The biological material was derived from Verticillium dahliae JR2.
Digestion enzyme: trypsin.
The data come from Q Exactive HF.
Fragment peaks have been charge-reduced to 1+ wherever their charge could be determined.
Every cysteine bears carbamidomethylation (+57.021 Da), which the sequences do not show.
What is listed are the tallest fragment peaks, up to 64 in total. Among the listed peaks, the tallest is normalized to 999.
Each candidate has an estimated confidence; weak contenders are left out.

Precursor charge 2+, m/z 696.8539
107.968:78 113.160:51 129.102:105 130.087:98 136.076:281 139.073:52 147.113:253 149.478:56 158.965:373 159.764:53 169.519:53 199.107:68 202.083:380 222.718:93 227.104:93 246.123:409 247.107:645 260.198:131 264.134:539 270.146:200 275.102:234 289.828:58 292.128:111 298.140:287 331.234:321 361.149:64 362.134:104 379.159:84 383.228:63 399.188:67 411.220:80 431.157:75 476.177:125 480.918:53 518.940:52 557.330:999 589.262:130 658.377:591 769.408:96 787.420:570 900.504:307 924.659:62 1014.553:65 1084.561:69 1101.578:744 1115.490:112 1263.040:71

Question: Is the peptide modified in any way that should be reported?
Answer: No, there is none to report.

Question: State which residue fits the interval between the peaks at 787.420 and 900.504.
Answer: Gap of 113.084 observed, consistent with residue mass 113.084 for leucine or isoleucine (L/I).

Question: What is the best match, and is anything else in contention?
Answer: QYSNLETPEALK
Estimated probability: 99%
Other possibilities: none

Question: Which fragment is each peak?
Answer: {"y1": 147.113, "y2": 260.198, "y3": 331.234, "y5": 557.330, "y6": 658.377, "y7": 787.420, "y8": 900.504, "y9": 1014.553, "y10": 1101.578, "b2": 292.128, "b3": 379.159, "y1-H2O": 129.102, "y1-NH3": 130.087, "y7-H2O": 769.408, "y10-NH3": 1084.561, "b2-NH3": 275.102, "b3-H2O": 361.149, "b3-NH3": 362.134, "b4-NH3": 476.177, "b5-NH3": 589.262, "b10-H2O": 1115.490, "a2": 264.134, "internal TP": 199.107, "internal SN": 202.083, "internal PE": 227.104, "internal PEA": 298.140, "internal TPEA": 399.188, "imm. Y": 136.076}

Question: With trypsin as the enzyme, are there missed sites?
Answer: None were missed.